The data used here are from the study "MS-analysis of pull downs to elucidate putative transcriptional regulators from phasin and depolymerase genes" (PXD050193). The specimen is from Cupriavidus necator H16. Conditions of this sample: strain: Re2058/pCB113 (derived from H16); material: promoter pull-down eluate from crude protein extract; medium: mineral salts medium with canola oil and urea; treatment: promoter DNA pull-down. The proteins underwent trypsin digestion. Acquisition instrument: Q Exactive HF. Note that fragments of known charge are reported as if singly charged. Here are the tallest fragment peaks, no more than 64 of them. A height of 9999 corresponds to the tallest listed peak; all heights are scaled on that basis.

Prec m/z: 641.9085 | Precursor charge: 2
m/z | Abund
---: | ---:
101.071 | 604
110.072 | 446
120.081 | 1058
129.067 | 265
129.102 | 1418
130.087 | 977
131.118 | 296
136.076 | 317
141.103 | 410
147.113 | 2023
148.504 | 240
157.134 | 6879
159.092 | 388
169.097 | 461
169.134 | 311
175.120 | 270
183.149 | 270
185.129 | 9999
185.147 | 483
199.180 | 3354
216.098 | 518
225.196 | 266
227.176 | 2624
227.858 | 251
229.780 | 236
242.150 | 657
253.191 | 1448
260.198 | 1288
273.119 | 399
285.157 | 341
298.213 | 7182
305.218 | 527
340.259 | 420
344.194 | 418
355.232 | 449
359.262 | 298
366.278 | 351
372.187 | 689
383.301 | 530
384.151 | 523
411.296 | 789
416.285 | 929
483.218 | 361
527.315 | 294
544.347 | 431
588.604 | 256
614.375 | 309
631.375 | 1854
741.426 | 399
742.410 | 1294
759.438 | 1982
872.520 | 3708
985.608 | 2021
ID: ALLLLQSQGVIK (confidence 0.99)
Molecular formula: C59H107N15O16 | Calculated mass: 1281.8020 Da | Mass error: +0.3 ppm | Intensity explained: 84% | Observed mass: 1281.802 Da | Order not fixed by the main ion series: A1-L2
Annotation: 185.129 b2 | 298.213 b3 | 157.134 a2 | 872.520 y8 | 199.180 internal LL-CO | 227.176 internal LL | 147.113 y1 | 985.608 y9 | 759.438 y7 | 631.375 y6 | 129.102 y1-H2O | 742.410 y7-NH3 | 260.198 y2 | 130.087 y1-NH3 | 416.285 y4 | 411.296 b4 | 372.187 internal SQGV | 242.150 internal LQ | 101.071 immonium Q | 383.301 a4 | 216.098 internal QS | 355.232 internal LLQ | 544.347 y5 | 340.259 internal LLL | 741.426 y7-H2O | 273.119 internal SQG | 285.157 internal QGV | 359.262 y3 | 527.315 y5-NH3